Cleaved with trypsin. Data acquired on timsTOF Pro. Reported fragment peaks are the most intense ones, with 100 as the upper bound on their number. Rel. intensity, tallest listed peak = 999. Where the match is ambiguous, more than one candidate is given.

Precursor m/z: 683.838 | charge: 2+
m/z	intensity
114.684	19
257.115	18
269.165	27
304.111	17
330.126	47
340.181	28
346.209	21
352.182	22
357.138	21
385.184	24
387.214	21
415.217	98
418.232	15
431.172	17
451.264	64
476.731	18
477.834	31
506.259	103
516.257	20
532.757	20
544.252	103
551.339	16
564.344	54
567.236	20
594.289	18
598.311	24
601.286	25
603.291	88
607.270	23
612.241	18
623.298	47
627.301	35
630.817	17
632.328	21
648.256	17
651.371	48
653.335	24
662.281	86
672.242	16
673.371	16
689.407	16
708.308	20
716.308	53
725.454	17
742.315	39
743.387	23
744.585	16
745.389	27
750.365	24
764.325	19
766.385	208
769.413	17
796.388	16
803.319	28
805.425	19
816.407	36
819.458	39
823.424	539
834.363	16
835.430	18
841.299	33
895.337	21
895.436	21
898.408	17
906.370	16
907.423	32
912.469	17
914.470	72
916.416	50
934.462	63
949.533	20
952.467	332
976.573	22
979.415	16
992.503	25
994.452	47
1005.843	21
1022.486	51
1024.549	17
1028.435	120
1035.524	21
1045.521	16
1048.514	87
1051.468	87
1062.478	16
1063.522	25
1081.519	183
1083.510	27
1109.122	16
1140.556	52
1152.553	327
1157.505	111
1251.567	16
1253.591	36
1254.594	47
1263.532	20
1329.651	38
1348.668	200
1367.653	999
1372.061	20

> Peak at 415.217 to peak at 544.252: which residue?
Spacing 129.035 -> glutamate (E), residue mass 129.043.

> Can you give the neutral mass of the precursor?
1365.661 Da, i.e. (m/z − 1.00728) × 2.

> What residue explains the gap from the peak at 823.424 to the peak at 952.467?
The difference is 129.043, which corresponds to glutamate (E), residue mass 129.043.

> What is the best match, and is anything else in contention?
LTAEEGDSLLYR
Probability correct: 99%
Also possible: n/a

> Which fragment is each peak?
823.42 (y7) | 952.47 (y8) | 1152.55 (y10) | 1081.52 (y9) | 544.25 (b5) | 415.22 (b4) | 451.26 (y3) | 934.46 (y8-H2O) | 564.34 (y4) | 716.31 (b7) | 916.42 (b9) | 651.37 (y5) | 1254.59 (y11 isotope) | 330.13 (internal-AEE) | 1253.59 (y11) | 627.30 (y11^2) | 601.29 (b6) | 1063.52 (y9-H2O) | 532.76 (y9-NH3^2) | 805.43 (y7-H2O) | 476.73 (y8^2) | 898.41 (b9-H2O) | 431.17 (internal-TAEE)

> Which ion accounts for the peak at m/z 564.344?
Assignment for m/z 564.344: y4, i.e. the last 4 residues (LLYR), charge 1+.